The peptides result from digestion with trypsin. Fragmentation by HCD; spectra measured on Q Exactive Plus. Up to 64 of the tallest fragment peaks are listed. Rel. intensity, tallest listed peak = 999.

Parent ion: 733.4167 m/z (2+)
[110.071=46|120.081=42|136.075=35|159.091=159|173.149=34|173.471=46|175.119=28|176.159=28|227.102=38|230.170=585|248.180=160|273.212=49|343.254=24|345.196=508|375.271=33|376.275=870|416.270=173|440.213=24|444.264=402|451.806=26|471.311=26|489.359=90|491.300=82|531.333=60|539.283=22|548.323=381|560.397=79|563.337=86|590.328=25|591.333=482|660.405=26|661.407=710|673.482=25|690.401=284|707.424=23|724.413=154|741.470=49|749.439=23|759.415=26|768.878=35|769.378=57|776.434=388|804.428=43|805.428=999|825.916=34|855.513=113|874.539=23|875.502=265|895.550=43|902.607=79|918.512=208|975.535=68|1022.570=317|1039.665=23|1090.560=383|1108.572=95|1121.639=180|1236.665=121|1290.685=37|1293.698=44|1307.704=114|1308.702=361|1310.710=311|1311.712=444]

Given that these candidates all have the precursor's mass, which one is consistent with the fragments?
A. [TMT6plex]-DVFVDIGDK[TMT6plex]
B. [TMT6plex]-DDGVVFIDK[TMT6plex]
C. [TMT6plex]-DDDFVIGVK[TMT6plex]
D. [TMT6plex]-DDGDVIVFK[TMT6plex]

Result: A, [TMT6plex]-DVFVDIGDK[TMT6plex].

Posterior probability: 0.99
Peaks accounted for: 120.081 (F immonium), 230.170 (cleaved tag), 345.196 (b1), 376.275 (y1), 416.270 (a2), 444.264 (b2), 491.300 (y2), 548.323 (y3), 563.337 (a3), 591.333 (b3), 661.407 (y4), 690.401 (b4), 724.413 (precursor-H2O²⁺), 776.434 (y5), 805.428 (b5), 875.502 (y6), 918.512 (b6), 975.535 (b7), 1022.570 (y7), 1090.560 (b8), 1121.639 (y8)